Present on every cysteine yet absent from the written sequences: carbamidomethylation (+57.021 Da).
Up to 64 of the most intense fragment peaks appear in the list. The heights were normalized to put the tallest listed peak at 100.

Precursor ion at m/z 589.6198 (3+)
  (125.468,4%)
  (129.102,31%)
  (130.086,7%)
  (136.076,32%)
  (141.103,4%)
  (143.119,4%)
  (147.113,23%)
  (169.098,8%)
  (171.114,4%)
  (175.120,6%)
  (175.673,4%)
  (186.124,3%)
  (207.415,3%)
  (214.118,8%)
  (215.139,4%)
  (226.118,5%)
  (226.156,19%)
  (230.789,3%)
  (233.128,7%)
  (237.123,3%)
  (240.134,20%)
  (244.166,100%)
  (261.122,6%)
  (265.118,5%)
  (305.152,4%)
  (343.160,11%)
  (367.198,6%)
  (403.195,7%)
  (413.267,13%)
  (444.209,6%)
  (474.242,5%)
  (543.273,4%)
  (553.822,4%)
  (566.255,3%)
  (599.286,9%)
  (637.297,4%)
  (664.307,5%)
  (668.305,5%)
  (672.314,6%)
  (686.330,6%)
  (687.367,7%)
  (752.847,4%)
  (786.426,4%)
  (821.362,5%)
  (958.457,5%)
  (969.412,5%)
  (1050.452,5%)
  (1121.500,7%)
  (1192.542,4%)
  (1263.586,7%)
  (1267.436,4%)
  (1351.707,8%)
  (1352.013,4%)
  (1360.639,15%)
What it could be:
* YPAAYASQEVAEKDPK: 0.90
PTMs: none
Elemental formula: C79H119N19O27
Matched intensity: 60%
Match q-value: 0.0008
Protein match: Membrane-associated proteins in eicosanoid and glutathione metabolism (SMACR_04010, A0A8S8ZQD2)
Location: 43-58
Organism: Sordaria macrospora
Observed mass: 1765.838 Da
Order not fixed by the main ion series: Y1-P2, S7-E9, A11-D14
Fragment annotation:
- 129.102: y1-H2O
- 130.086: y1-NH3
- 136.076: imm(Y)
- 141.103: int. PA-CO
- 143.119: int. VA-CO
- 147.113: y1
- 169.098: int. PA
- 171.114: int. VA
- 226.156: y2-H2O
- 233.128: a2
- 240.134: int. PAA
- 244.166: y2
- 261.122: b2
- 403.195: b4
- 444.209: int. SQEV
- 566.255: b5
- 637.297: b6
- 687.367: y6
- 786.426: y7

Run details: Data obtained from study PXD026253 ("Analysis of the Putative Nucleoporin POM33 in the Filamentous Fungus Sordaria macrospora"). Sampled organism(s): Sordaria macrospora. The sample: material: mycelium; medium: biomalt maize medium (BMM), liquid; time: 3 days growth; extract: anti-TagRFP-T pulldown, in-gel tryptic digest. Digestion was done with trypsin. The measurements were made on Q Exactive HF. Processing: isotope clusters collapsed and converted to charge 1; other peaks left as measured.